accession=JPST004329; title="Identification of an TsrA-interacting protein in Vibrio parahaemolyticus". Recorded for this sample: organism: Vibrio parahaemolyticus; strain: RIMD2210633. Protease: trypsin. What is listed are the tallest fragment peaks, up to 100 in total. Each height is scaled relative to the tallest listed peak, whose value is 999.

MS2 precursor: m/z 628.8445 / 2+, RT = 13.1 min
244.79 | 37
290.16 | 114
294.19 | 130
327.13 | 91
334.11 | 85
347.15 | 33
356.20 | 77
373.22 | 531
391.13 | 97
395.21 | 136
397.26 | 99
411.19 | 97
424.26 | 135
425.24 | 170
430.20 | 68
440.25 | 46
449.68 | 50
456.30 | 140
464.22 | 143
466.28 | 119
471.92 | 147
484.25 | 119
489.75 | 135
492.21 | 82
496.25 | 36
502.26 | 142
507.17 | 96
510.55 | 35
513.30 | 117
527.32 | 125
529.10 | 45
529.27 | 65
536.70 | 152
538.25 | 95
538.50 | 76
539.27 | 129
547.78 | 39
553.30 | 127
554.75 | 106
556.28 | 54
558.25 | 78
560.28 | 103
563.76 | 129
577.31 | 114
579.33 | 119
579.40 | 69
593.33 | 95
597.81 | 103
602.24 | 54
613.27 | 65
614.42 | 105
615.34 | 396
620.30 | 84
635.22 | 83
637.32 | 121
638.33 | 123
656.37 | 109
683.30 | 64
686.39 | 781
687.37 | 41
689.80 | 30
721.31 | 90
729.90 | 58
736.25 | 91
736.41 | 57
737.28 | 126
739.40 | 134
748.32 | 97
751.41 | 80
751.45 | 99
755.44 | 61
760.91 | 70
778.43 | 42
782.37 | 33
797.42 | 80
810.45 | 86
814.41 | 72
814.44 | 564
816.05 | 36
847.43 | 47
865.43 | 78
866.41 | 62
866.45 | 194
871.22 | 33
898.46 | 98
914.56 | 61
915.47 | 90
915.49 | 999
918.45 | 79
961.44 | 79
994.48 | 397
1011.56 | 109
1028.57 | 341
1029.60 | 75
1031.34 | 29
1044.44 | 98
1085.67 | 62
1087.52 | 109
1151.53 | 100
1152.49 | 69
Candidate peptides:
  EVLTQALEPTR (firm)
Formula: C54H93N15O19
Calculated mass: 1255.6772 Da
Precursor mass error: -2.2 ppm
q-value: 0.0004
Neutral mass: 1255.674 Da
Annotated peaks: {"y3": 373.22, "b4-H2O": 425.24, "y4-H2O": 484.25, "y4": 502.26, "b5-H2O": 553.30, "y5": 615.34, "y6": 686.39, "b7": 755.44, "y7-NH3": 797.42, "y7": 814.44, "b8-H2O": 866.45, "y8-NH3": 898.46, "y8": 915.49, "y9-NH3": 1011.56, "y9": 1028.57}